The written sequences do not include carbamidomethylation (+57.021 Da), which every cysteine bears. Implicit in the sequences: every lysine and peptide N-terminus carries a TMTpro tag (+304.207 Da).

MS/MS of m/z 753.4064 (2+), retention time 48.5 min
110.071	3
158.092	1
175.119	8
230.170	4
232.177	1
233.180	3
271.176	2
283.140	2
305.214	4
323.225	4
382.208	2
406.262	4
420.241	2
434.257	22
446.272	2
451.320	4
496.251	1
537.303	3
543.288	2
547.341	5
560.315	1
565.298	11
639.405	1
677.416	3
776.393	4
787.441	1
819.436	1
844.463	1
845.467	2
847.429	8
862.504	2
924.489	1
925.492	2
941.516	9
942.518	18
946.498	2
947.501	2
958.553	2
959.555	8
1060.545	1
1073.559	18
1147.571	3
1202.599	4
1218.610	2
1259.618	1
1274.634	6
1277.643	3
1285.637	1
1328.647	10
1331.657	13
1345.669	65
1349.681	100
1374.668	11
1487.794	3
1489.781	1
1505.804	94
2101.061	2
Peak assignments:
ion	m/z
y1 +R	175.119
y4 +SAL	446.272
y5 +N	560.315
y8 +GAV	787.441
y9 +G	844.463
y10 +P	941.516
b1 +E	434.257
b2 +M	565.298
b5 +PGG	776.393
b6 +A	847.429
b7 +V	946.498
b8 +N	1060.545
b9 +S	1147.571
b10 +A	1218.610
y1-17	158.092
y2-17	271.176
y5-17	543.288
y10-17	924.489
a1	406.262
a2	537.303
a6	819.436
prec	1505.804
tag ion	305.214
b7 iso1	947.501
Suggested sequence: EMPGGAVNSALR
How sure: 0.99
Intensity explained: 38%
Source protein: Regulator of G-protein signaling 14 (Rgs14, O08773)
Location: 244-255
Species: Rattus norvegicus
Precursor neutral mass: 1504.798 Da

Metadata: Organism: Rattus norvegicus. Recorded for this sample: material: hippocampus; time: aged (70 weeks old at start); tmt mix: ethanol gavage and water gavage rats; fraction: 22. Digestion of the proteins employed trypsin. Instrument for these spectra: Q Exactive HF.